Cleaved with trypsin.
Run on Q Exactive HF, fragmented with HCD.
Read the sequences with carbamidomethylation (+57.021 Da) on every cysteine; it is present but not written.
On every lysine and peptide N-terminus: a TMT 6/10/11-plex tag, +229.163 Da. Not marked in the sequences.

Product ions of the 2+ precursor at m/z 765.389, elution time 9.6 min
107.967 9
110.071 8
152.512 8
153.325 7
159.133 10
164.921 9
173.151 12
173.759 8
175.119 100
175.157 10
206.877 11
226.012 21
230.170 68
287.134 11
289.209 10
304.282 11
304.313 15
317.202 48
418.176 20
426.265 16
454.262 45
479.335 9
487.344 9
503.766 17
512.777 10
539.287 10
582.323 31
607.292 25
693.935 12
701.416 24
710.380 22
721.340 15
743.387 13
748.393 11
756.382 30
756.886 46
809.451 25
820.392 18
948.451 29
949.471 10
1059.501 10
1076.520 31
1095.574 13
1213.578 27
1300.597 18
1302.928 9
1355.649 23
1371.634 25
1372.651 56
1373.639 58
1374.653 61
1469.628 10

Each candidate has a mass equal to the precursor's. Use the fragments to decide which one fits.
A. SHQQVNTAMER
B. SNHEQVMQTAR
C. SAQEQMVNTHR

Result: A, SHQQVNTAMER. Matched b and y ions by option: 15 for A, 5 for B and 5 for C.

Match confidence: 99%
Interpreted peaks: imm H (110.071), y1 (175.119), tag ion (230.170), y2-NH3 (287.134), a1 (289.209), b1 (317.202), y3-NH3 (418.176), a2 (426.265), b2 (454.262), b7-H2O²⁺ (503.766), b7²⁺ (512.777), b8-H2O²⁺ (539.287), b3 (582.323), y5 (607.292), b4 (710.380), y6 (721.340), parent-H2O²⁺ (756.382), parent-NH3²⁺ (756.886), b5 (809.451), y7 (820.392), y8 (948.451), y9-NH3 (1059.501), y9 (1076.520), b8 (1095.574), y10 (1213.578), b10 (1355.649)